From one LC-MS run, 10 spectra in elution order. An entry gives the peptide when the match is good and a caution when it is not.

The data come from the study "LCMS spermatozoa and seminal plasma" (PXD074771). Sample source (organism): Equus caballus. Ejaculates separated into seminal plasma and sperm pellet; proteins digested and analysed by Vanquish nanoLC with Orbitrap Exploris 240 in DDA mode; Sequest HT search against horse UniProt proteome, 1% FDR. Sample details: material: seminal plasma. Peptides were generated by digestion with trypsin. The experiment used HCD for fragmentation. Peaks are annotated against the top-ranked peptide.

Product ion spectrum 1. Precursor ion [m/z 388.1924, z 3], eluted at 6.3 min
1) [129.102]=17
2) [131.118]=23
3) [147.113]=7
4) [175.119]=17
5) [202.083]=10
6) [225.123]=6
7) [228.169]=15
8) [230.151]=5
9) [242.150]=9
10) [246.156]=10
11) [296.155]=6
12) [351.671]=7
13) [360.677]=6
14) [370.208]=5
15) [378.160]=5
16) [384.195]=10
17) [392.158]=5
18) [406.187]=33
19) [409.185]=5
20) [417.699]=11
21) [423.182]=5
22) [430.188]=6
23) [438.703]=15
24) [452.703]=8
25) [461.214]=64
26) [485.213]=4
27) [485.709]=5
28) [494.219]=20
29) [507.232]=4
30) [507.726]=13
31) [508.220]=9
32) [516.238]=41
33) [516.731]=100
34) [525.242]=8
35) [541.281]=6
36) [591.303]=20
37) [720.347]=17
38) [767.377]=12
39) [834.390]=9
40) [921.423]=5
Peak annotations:
m/z 175.119: y1
m/z 202.083: internal SN
m/z 225.123: b2-NH3
m/z 242.150: b2
m/z 246.156: y2
m/z 296.155: y4++
m/z 351.671: y5-H2O++
m/z 360.677: y5++
m/z 406.187: y3
m/z 409.185: y6-NH3++
m/z 417.699: y6++
m/z 452.703: y7-NH3++
m/z 461.214: y7++
m/z 516.238: y8-H2O++
m/z 516.731: y8-NH3++
m/z 525.242: y8++
m/z 591.303: y4
m/z 720.347: y5
m/z 834.390: y6
m/z 921.423: y7
Candidate sequences: {"LQSNEK(cam)C(cam)AR": "90%"}

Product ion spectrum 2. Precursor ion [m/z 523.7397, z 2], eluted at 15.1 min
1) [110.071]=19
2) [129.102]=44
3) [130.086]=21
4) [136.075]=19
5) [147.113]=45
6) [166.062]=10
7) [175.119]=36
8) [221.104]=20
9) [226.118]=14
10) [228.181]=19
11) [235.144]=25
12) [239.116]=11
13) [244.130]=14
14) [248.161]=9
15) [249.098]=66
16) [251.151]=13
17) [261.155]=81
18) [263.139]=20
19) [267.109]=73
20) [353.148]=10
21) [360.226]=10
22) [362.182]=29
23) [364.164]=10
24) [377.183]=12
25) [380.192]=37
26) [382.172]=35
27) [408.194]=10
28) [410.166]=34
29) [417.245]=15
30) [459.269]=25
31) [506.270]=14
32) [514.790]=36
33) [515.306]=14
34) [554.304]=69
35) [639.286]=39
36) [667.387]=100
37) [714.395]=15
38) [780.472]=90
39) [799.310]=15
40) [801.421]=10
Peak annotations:
m/z 129.102: y1-H2O
m/z 130.086: y1-NH3
m/z 136.075: Y immonium
m/z 147.113: y1
m/z 248.161: y2
m/z 364.164: y5++
m/z 408.194: y3
m/z 639.286: b4
m/z 799.310: b5
Candidate sequences: {"RYFD(cam)C(cam)TK": "35%", "something else": "65%"}

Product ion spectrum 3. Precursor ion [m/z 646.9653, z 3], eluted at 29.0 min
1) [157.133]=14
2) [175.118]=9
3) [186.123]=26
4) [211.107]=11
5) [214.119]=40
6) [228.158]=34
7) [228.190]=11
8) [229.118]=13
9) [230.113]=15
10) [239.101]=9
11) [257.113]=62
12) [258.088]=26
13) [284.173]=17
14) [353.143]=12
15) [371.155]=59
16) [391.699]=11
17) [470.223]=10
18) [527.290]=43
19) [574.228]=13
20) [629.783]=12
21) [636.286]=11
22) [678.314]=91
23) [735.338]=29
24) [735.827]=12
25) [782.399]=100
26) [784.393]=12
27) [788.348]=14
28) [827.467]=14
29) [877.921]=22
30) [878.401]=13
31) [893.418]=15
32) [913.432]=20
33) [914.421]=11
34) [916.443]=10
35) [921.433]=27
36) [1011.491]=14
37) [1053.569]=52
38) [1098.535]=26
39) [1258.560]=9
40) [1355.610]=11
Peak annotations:
m/z 186.123: internal VN-CO
m/z 214.119: internal VN
m/z 229.118: a2
m/z 230.113: internal TQ
m/z 239.101: b2-H2O
m/z 257.113: b2
m/z 258.088: internal PC(cam)
m/z 284.173: y2
m/z 353.143: b3-H2O
m/z 371.155: b3
m/z 391.699: y6++
m/z 470.223: b4
m/z 574.228: internal PC(cam)STQ
m/z 629.783: y10++
m/z 636.286: internal PC(cam)QLH
m/z 678.314: y11++
m/z 735.338: y12++
m/z 782.399: y6
m/z 893.418: y7-NH3
m/z 1011.491: y8
m/z 1098.535: y9
m/z 1258.560: y10
m/z 1355.610: y11
Candidate sequences: {"(fo)-EVNVNPC(cam)STQPC(cam)QLHK": "85%", "something else": "15%"}

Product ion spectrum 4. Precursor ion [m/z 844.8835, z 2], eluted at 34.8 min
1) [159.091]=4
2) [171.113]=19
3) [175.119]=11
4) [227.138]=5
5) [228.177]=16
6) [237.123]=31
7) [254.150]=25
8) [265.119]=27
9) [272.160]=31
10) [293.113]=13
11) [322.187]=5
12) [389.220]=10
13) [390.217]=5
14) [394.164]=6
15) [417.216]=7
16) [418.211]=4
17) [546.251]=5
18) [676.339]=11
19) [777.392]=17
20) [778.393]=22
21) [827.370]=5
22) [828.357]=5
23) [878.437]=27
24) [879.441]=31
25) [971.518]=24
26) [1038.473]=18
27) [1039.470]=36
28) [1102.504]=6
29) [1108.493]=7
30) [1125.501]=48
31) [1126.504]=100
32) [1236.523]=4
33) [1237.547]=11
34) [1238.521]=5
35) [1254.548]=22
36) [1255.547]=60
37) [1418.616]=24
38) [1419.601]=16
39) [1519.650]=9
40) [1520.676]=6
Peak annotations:
m/z 171.113: b2
m/z 175.119: y1
m/z 254.150: b3-H2O
m/z 272.160: b3
m/z 322.187: y2
m/z 394.164: internal TYE
m/z 417.216: b4-H2O
m/z 546.251: b5-H2O
m/z 676.339: y6
m/z 777.392: y7
m/z 878.437: y8
m/z 1038.473: y9
m/z 1125.501: y10
m/z 1236.523: y11-H2O
m/z 1254.548: y11
Candidate sequences: {"GLTYESC(cam)TTD(-h2o)GSLFR": "50%", "GLTYESC(cam)TTDGS(-h2o)LFR": "30%", "something else": "20%"}
The peaks do not settle the modification site.

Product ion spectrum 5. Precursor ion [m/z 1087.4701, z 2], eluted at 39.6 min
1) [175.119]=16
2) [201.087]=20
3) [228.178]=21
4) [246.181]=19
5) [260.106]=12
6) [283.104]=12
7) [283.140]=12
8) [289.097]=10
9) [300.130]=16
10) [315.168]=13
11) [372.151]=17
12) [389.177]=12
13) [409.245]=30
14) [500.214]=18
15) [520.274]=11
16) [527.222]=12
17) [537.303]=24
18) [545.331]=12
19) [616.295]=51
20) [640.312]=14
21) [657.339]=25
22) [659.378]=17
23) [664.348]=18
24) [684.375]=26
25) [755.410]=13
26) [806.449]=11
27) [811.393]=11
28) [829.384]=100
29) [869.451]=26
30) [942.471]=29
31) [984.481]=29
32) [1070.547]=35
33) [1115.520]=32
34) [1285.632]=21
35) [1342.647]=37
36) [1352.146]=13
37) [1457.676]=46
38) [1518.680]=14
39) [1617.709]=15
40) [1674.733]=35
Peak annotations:
m/z 201.087: b2
m/z 246.181: y2
m/z 300.130: internal GNQ
m/z 372.151: b4
m/z 409.245: y3
m/z 500.214: b5
m/z 520.274: y4-NH3
m/z 537.303: y4
m/z 684.375: y5
m/z 755.410: y6
m/z 869.451: y7
m/z 984.481: y8
m/z 1115.520: y9
m/z 1285.632: y11
m/z 1342.647: y12
m/z 1457.676: y13
m/z 1617.709: y14
m/z 1674.733: y15
Candidate sequences: {"AEGNQGC(cam)N(deam)GGLMDNAFQYVK": "99%"}

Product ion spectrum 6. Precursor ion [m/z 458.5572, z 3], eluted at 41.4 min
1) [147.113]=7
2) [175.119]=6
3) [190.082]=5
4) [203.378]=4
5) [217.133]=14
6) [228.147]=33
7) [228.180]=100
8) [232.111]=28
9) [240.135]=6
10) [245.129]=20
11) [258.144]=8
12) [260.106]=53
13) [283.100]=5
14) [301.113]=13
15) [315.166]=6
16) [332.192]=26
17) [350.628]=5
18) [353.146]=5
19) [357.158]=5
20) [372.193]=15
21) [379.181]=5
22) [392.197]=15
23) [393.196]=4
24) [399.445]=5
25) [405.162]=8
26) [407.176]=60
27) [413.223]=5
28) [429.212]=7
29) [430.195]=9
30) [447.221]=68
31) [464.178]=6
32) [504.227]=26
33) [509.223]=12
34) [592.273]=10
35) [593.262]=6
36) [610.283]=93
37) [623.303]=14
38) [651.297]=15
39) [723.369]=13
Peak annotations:
m/z 147.113: y1
m/z 217.133: internal FP-CO
m/z 232.111: a2
m/z 245.129: internal FP
m/z 258.144: y2-NH3
m/z 260.106: b2
m/z 301.113: internal N(deam)GQ
m/z 315.166: y3-NH3
m/z 332.192: y3
m/z 372.193: y9+++
m/z 379.181: a3
m/z 392.197: internal FPF
m/z 407.176: b3
m/z 429.212: y4-H2O
m/z 430.195: y4-NH3
m/z 447.221: y4
m/z 464.178: internal YN(deam)GQ
m/z 504.227: b4
m/z 593.262: y5-NH3
m/z 610.283: y5
m/z 623.303: a5
m/z 651.297: b5
m/z 723.369: y6
Candidate sequences: {"C(cam)VFPFIYN(deam)GQK": "98%"}

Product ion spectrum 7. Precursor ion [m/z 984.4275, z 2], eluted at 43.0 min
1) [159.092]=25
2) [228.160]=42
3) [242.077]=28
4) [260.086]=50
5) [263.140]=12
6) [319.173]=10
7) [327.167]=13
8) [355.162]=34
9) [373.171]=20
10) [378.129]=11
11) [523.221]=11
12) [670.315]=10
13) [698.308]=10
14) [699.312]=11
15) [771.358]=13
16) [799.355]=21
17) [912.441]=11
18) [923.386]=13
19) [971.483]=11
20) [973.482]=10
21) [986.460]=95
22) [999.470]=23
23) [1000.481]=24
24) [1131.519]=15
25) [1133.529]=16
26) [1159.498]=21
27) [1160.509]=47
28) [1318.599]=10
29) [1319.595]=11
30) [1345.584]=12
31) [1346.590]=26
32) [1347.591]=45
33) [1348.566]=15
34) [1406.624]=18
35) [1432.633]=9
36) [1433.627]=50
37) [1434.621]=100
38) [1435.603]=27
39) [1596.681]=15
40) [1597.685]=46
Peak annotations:
m/z 159.092: W immonium
m/z 242.077: b3-H2O
m/z 260.086: b3
m/z 319.173: y3
m/z 355.162: b4-H2O
m/z 373.171: b4
m/z 698.308: y6
m/z 799.355: y7
m/z 912.441: y8
m/z 999.470: y9
m/z 1000.481: y9 13C
m/z 1159.498: y10
m/z 1345.584: y11
Candidate sequences: {"DGSLYSWC(cam)SLTTS(fo)YSGR": "30%", "DGSLYSWC(cam)SLTT(fo)SYSGR": "30%", "DGSLYSWC(cam)SLT(fo)TSYSGR": "25%", "something else": "15%"}
The peaks do not settle the modification site.

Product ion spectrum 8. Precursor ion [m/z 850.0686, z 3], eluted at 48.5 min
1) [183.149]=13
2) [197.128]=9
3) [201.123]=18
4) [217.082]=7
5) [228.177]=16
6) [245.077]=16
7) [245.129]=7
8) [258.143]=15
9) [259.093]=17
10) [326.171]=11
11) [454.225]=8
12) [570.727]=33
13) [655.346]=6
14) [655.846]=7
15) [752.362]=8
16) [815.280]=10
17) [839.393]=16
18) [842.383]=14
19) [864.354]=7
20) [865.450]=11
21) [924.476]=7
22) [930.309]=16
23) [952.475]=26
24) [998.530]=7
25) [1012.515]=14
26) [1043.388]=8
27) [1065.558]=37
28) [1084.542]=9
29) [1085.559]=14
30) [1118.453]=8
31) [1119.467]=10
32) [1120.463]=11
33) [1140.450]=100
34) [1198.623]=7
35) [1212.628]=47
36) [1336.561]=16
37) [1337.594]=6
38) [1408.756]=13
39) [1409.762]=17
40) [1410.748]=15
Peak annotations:
m/z 197.128: internal PV
m/z 201.123: b2
m/z 217.082: internal TD
m/z 245.129: internal FP
m/z 258.143: b3
m/z 259.093: y2-H2O
m/z 326.171: internal PID
m/z 655.346: b12++
m/z 655.846: b12++ 13C
m/z 815.280: y6
m/z 839.393: b8
m/z 924.476: a9
m/z 930.309: y7
m/z 952.475: b9
m/z 1043.388: y8
m/z 1065.558: b10
m/z 1140.450: y9
m/z 1212.628: b11
m/z 1336.561: y11
m/z 1408.756: b13
m/z 1409.762: b13 13C
Candidate sequences: {"SLGLTDDHIIFPVPIDQC(cam)IDEE with a sodium ion in place of a proton (+21.982 Da) (unlocalised)": "90%"}

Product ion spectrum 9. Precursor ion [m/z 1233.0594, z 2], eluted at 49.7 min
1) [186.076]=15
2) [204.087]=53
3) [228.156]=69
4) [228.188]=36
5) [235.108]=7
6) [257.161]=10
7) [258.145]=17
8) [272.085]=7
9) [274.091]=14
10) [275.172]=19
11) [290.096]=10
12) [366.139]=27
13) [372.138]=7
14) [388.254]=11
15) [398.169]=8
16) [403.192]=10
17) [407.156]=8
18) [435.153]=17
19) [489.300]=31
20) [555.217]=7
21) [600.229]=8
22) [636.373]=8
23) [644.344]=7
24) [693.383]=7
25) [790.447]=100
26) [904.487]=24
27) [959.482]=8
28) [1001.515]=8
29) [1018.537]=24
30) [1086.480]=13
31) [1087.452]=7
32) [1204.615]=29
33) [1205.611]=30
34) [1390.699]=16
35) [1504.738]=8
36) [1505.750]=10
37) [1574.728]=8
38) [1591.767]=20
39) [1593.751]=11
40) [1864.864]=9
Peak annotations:
m/z 235.108: internal FS
m/z 257.161: y2-H2O
m/z 258.145: y2-NH3
m/z 272.085: b3-H2O
m/z 275.172: y2
m/z 290.096: b3
m/z 388.254: y3
m/z 398.169: internal SYF
m/z 435.153: b4-H2O
m/z 489.300: y4
m/z 600.229: b5
m/z 636.373: y5
m/z 644.344: internal PGFTIQ
m/z 693.383: y6
m/z 790.447: y7
m/z 904.487: y8
m/z 1001.515: y9-NH3
m/z 1018.537: y9
m/z 1204.615: y10
m/z 1205.611: y10 13C
m/z 1390.699: y11
m/z 1504.738: y12
m/z 1505.750: y12 13C
m/z 1574.728: y13-NH3
m/z 1591.767: y13
m/z 1864.864: y15
Candidate sequences: {"SDSYFSWSNWWNNPGFTIQK at M+1": "99%"}

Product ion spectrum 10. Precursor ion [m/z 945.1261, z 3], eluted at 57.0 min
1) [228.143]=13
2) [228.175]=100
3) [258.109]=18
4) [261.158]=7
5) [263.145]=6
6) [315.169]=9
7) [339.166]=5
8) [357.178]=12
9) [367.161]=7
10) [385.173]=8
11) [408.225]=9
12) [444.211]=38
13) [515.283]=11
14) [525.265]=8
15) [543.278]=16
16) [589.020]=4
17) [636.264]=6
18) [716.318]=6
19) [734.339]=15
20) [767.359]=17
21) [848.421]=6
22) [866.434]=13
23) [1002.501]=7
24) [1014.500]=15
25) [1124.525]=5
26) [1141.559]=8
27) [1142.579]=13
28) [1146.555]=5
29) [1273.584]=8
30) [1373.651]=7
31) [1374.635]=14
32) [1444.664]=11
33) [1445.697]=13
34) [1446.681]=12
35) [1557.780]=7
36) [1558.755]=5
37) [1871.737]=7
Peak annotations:
m/z 261.158: y2
m/z 315.169: b3
m/z 339.166: internal VQE-H2O
m/z 357.178: internal VQE
m/z 385.173: internal PASE
m/z 408.225: y3
m/z 444.211: b4
m/z 515.283: a5
m/z 525.265: b5-H2O
m/z 543.278: b5
m/z 767.359: y6
m/z 848.421: y7-H2O
m/z 866.434: y7
m/z 1124.525: y9-NH3
m/z 1141.559: y9
m/z 1373.651: y11
m/z 1444.664: y12
m/z 1557.780: y13
Candidate sequences: {"SVQEVPASESYVIATMQFVTEEFNK": "90%"}